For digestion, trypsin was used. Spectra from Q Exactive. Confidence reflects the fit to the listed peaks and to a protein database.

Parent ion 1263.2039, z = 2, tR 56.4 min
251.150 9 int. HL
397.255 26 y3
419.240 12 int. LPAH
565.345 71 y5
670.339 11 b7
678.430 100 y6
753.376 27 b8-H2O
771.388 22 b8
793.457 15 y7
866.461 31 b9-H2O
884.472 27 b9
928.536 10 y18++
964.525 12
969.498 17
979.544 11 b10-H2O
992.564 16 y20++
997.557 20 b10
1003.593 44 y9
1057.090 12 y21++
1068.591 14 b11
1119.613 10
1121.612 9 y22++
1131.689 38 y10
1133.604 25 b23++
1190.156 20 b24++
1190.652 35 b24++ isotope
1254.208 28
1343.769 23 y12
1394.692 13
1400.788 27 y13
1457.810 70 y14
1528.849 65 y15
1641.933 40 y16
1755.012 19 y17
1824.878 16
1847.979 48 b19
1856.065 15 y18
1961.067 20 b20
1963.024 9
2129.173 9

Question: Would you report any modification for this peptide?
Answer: No.

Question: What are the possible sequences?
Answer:
1. LGIEEGATLLAGGPDKPIDLPAHLK	99%